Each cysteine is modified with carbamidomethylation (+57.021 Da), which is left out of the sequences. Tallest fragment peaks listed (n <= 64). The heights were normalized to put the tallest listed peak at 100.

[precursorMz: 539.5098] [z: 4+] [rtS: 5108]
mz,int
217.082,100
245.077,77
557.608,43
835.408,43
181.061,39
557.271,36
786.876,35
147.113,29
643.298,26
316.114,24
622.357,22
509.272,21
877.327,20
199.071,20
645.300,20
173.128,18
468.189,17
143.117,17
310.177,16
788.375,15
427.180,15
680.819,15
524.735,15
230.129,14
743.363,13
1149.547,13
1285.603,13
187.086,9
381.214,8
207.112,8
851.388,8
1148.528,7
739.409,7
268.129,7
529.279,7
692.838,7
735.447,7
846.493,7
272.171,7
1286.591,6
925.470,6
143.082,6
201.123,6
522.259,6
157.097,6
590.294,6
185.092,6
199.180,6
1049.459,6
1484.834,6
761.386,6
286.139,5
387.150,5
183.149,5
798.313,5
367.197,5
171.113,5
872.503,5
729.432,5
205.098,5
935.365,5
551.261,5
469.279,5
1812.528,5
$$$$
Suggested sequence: unidentified
Neutral mass: 2154.010 Da

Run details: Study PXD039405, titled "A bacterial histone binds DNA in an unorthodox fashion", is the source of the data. Conditions of this sample: organism: Bdellovibrio bacteriovorus; material: cells; extract: whole cell extract; method: Q Exactive, HCD, 120 min gradient. Digestion was done with trypsin. The method of fragmentation was HCD.